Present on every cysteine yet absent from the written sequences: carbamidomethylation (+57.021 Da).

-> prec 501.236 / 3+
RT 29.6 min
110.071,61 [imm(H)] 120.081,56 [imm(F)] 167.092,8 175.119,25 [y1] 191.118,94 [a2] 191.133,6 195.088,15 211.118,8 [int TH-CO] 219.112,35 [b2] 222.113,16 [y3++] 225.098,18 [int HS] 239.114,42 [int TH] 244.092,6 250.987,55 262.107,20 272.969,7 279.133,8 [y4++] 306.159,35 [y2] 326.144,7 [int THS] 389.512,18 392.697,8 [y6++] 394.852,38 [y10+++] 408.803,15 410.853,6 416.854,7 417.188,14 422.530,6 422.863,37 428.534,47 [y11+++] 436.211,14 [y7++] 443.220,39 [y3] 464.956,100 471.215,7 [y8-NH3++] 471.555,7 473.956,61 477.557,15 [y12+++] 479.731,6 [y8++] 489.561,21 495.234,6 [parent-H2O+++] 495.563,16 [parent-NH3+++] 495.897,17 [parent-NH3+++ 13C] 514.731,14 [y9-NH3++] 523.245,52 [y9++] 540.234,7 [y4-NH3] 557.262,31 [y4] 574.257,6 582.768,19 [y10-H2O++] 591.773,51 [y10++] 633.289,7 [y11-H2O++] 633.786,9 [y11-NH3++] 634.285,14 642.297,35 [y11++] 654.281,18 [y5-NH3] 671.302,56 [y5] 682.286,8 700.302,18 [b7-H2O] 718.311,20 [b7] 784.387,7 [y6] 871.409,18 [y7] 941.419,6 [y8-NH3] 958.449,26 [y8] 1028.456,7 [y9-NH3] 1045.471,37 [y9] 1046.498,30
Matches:
  AFTHSSSLNNHMR (99%)
Theoretical neutral mass: 1500.6892 Da
Explained intensity: 69%
Taxon: Homo sapiens
Order taken from the database: none

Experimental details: Sample species: Homo sapiens. enzyme=trypsin. Fragmentation was carried out by HCD.